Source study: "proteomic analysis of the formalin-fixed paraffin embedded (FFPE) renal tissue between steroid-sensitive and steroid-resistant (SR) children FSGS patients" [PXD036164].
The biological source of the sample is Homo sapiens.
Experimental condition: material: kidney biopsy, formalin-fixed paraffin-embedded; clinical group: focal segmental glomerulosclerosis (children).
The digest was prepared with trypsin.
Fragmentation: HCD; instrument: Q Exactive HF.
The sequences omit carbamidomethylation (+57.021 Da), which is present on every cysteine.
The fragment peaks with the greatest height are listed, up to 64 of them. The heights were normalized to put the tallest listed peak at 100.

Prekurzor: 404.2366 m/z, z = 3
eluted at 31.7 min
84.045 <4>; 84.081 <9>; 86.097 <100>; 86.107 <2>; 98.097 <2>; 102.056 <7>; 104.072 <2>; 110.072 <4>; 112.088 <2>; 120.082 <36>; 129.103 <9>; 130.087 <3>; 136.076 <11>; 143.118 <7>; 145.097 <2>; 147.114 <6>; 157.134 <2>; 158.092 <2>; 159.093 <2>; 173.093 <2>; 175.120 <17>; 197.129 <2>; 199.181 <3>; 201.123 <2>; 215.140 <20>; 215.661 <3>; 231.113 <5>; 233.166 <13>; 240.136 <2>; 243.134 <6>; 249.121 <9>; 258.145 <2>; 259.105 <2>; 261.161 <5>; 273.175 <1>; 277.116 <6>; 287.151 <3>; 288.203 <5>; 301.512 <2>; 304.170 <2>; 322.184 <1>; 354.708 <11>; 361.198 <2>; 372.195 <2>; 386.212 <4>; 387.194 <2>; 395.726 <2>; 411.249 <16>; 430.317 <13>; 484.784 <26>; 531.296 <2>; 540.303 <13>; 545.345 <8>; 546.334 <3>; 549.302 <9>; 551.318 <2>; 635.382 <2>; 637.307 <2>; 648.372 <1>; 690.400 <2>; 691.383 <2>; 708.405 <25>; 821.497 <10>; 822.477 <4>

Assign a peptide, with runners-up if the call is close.
1. LEFLYDK[+14.0157]LR	probable

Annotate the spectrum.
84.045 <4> immonium E-H2O; 84.081 <9> n/a; 86.097 <100> immonium L/I; 86.107 <2> n/a; 98.097 <2> n/a; 102.056 <7> immonium E; 104.072 <2> n/a; 110.072 <4> n/a; 112.088 <2> immonium R-NH3; 120.082 <36> immonium F; 129.103 <9> n/a; 130.087 <3> n/a; 136.076 <11> immonium Y; 143.118 <7> n/a; 145.097 <2> n/a; 147.114 <6> n/a; 157.134 <2> n/a; 158.092 <2> y1-NH3+; 159.093 <2> n/a; 173.093 <2> n/a; 175.120 <17> y1+; 197.129 <2> n/a; 199.181 <3> n/a; 201.123 <2> n/a; 215.140 <20> a2+; 215.661 <3> y3++; 231.113 <5> n/a; 233.166 <13> int(FL-CO); 240.136 <2> n/a; 243.134 <6> b2+; 249.121 <9> n/a; 258.145 <2> int(DK[+14.0157]); 259.105 <2> n/a; 261.161 <5> int(FL); 273.175 <1> y4++; 277.116 <6> n/a; 287.151 <3> n/a; 288.203 <5> y2+; 301.512 <2> n/a; 304.170 <2> n/a; 322.184 <1> n/a; 354.708 <11> y5++; 361.198 <2> n/a; 372.195 <2> b3-H2O+; 386.212 <4> n/a; 387.194 <2> n/a; 395.726 <2> n/a; 411.249 <16> y6++; 430.317 <13> y3+; 484.784 <26> y7++; 531.296 <2> n/a; 540.303 <13> y8-H2O++; 545.345 <8> y4+; 546.334 <3> n/a; 549.302 <9> y8++; 551.318 <2> n/a; 635.382 <2> n/a; 637.307 <2> n/a; 648.372 <1> n/a; 690.400 <2> y5-H2O+; 691.383 <2> y5-NH3+; 708.405 <25> y5+; 821.497 <10> y6+; 822.477 <4> n/a

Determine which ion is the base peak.
The identity of the m/z 86.097 peak is immonium L/I: the immonium ion of leucine or isoleucine.

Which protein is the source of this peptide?
Protein transport protein Sec31A (SEC31A, O94979), residues 1150 to 1158.

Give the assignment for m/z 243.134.
Peak at m/z 243.134, assigned b2+: the first 2 residues (LE), charge 1+.